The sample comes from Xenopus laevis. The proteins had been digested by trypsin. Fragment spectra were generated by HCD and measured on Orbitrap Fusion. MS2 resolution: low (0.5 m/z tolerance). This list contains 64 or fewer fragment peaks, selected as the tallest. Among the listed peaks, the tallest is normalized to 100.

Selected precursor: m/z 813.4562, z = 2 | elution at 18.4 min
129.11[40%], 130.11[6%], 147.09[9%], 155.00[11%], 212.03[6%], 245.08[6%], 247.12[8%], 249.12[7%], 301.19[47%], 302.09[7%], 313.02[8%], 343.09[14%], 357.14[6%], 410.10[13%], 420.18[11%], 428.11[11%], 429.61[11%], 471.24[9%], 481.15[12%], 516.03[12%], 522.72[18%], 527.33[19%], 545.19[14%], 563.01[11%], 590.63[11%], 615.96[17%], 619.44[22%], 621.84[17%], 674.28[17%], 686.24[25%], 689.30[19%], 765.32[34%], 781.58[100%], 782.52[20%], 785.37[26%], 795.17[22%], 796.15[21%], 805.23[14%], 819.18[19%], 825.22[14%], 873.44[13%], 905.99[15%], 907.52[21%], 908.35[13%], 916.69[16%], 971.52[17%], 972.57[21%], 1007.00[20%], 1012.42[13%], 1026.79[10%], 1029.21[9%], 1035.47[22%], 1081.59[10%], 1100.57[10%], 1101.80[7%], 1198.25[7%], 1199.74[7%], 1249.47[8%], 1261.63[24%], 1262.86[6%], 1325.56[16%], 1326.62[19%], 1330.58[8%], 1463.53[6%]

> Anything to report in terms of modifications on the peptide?
Yes. The peptide carries the following: oxidation on M13.

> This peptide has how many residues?
16 residues.

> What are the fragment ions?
[(129.11, "y1-H2O"), (147.09, "y1"), (301.19, "y3"), (428.11, "b4"), (527.33, "b5"), (545.19, "y5"), (971.52, "y10"), (1081.59, "b11")]

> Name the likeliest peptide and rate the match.
ALKDVKGQIGAPM[Oxidation]PGK [0.99]